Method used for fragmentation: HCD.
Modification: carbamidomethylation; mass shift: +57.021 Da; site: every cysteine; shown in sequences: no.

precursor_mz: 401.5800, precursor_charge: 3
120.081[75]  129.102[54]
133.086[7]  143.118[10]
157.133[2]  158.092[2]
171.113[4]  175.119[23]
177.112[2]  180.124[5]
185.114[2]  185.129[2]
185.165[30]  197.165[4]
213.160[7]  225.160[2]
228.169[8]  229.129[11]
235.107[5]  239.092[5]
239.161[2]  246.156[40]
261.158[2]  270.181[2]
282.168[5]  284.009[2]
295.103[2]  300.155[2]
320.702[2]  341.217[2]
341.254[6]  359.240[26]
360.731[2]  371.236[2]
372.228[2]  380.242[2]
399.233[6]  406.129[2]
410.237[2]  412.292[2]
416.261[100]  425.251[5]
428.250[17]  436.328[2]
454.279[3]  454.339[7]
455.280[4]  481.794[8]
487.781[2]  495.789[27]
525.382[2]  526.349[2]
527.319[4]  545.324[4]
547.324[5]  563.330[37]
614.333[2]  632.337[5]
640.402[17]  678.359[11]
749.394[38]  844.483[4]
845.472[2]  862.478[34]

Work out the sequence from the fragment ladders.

From precursor m/z 401.5800 and charge 3+, the neutral mass comes to 1201.718 Da.

Reading from the C-terminal end, the y series starts at water plus a proton (19.018):
y1 175.119: +156.101 = R
y2 246.156: +71.037 = A
y3 359.240: +113.084 = L/I
y4 416.261: +57.021 = G
y5 563.330: +147.069 = F
y6 678.359: +115.029 = D
y7 749.394: +71.035 = A
y8 862.478: +113.084 = L/I
Spacing between the final y ion and MH+: 340.25 = a gap of unknown composition

b series, read from the N-terminus, starting from a proton (1.007):
b2 213.160: +212.153 = a gap that may be L/I + V (this step gives no order)
b3 341.254: +128.094 = K
b4 454.339: +113.085 = L/I
b? 640.402: +186.063 = a gap that may be W, or A + D, or E + G (this step gives no order)

These singly charged ions give only part of the sequence: [gap 212.153]KLADFGLAR. Read L as L or I.

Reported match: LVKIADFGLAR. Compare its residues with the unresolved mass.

212.153 Da is LV, whose residues add up to 212.152.
The whole peptide comes to 1201.718 Da, against 1201.718 measured.

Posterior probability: 99%
Ions assigned:
175.119,y1
246.156,y2
359.240,y3
180.124,y3++
416.261,y4
563.330,y5
282.168,y5++
678.359,y6
749.394,y7
862.478,y8
495.789,y9++
545.324,y10++
213.160,b2
341.254,b3
454.339,b4
640.402,b6
320.702,b6++
158.092,y1-NH3
229.129,y2-NH3
399.233,y4-NH3
436.328,b4-H2O
185.165,a2
143.118,int. GL-CO
157.133,int. IA-CO
171.113,int. GL
185.129,int. IA
228.169,int. VK
300.155,int. IAD
412.292,int. VKIA
428.250,int. KIAD
120.081,F immonium